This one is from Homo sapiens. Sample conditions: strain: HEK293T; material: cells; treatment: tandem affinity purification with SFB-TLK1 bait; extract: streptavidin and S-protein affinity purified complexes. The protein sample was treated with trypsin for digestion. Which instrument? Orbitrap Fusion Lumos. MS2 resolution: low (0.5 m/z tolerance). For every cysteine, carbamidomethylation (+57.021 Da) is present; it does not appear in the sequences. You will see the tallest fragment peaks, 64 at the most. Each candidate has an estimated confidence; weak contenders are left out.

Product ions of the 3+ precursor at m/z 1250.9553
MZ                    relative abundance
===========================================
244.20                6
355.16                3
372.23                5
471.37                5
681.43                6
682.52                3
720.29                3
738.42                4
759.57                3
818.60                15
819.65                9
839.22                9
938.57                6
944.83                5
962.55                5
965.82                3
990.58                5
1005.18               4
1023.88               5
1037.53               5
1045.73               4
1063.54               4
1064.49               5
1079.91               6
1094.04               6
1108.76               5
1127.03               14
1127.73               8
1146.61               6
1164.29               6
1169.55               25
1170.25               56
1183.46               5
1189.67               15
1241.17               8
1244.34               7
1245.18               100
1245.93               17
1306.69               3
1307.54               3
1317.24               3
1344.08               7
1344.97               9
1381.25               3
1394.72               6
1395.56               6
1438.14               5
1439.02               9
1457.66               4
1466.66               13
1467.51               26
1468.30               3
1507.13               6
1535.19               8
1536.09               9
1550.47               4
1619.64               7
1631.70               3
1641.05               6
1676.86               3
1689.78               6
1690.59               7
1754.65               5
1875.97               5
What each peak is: y(2) +PK (244.20), y(3) +Q (372.23), y(4) +V (471.37), y(6) +PI (681.43), y(7) +H (818.60), y(9) +GD (990.58), y(26)++ (1344.08), y(27)++ +T (1394.72), y(28)++ +S (1438.14), y(30)++ +SH (1550.47), y(32)+++ +SH (1108.76), y(34)+++ +QN (1189.67), b(9) (962.55), b(10) +T (1063.54), b(16) (1676.86), b(16)++ (839.22), b(29)++ (1466.66), b(30)++ +H (1535.19), b(33)++ +PIV (1689.78), b(33)+++ (1127.03), b(34)+++ +Q (1169.55), y(3)-NH3 (355.16), b(7)-H2O (720.29), b(29)-H2O++ (1457.66), y(6) isotope (682.52), y(7) isotope (819.65)
Call: SPQNSHSHSTPSSSVRPN(deam)SPSPTALAFGDHPIVQPK selected as M+1, moderate, 65% or SPQNSHSHSTPSSSVRPNSPSPTALAFGDHPIVQPK selected as M+2, very weak, 25%
Protein: Serine/threonine-protein kinase tousled-like 1 (TLK1, Q9UKI8); Residues: 170-205